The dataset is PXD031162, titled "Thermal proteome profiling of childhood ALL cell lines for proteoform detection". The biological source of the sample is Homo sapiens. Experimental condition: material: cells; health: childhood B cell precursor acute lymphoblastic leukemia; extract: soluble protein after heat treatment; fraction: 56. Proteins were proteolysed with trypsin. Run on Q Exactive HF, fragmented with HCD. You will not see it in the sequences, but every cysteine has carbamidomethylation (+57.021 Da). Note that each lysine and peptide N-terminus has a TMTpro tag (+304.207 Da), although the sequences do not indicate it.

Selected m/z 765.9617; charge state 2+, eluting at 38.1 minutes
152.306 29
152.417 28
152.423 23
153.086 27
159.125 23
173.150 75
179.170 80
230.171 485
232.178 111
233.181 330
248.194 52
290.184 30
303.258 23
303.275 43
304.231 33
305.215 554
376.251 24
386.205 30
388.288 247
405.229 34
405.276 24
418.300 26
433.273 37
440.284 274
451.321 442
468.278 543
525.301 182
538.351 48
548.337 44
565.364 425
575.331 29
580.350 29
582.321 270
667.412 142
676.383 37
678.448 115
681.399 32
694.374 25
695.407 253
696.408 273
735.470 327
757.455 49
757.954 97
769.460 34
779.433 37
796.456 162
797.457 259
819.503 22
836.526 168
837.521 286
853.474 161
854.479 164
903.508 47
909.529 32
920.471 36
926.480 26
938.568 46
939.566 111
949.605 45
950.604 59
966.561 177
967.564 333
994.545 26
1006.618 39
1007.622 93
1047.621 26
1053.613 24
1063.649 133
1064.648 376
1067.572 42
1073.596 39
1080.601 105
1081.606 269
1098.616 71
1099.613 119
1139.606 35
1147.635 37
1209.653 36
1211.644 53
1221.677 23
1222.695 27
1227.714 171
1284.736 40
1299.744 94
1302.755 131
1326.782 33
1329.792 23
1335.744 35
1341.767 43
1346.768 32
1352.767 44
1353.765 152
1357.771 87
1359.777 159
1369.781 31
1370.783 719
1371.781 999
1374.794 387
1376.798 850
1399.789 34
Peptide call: YGGLTGLNK (confidence 0.99)
Mods: only the fixed ones | Theoretical neutral mass: 1529.9063 Da | Residues the ladder does not order: none
Peak labels: 305.215 [cleaved tag], 386.205 [int(TGLN)], 440.284 [a1], 451.321 [y1], 468.278 [b1], 525.301 [b2], 548.337 [y2-17], 565.364 [y2], 582.321 [b3], 667.412 [a4], 678.448 [y3], 695.407 [b4], 735.470 [y4], 757.455 [p-17(2+)], 796.456 [b5], 836.526 [y5], 853.474 [b6], 854.479 [b6 iso1], 938.568 [a7], 949.605 [y6], 966.561 [b7], 1006.618 [y7], 1063.649 [y8], 1080.601 [b8]